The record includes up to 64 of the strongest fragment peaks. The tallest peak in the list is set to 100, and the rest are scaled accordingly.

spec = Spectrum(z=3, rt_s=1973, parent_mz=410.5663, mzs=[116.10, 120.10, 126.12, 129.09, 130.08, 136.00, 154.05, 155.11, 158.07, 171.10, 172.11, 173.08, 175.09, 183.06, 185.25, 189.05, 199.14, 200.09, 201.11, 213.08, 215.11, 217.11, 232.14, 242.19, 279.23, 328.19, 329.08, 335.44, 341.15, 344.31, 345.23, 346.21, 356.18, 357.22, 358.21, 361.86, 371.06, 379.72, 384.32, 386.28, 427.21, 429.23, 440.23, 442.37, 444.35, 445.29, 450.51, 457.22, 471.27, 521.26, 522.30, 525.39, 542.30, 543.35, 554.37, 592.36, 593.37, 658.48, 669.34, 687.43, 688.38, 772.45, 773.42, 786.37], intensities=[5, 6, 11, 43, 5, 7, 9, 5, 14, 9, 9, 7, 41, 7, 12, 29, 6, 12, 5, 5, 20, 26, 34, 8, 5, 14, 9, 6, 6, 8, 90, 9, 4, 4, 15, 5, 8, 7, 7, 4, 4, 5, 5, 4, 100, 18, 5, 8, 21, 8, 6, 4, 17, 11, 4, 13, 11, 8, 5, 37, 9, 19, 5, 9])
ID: SEIKNDVVLGR, probability 0.99
Theoretical neutral mass: 1228.6776 Da
Share of listed intensity explained: 57%
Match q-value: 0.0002
Peaks accounted for:
175.09: y1+
232.14: y2+
345.23: y3+
444.35: y4+
658.48: y6+
772.45: y7+
217.11: b2+
687.43: b6+
344.31: b6++
786.37: b7+
158.07: y1-NH3+
215.11: y2-NH3+
328.19: y3-NH3+
199.14: b2-H2O+
440.23: b4-H2O+
669.34: b6-H2O+
189.05: a2+
445.29: y4+ M+1
688.38: b6+ M+1
773.42: y7+ M+1

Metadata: Organisms in this study: Rhizobium sp. Leaf68 and Sphingomonas sp. Leaf257. Peptides were produced with trypsin as the protease. Measured on Orbitrap Fusion (HCD). Fragment m/z values are accurate only to about 0.5.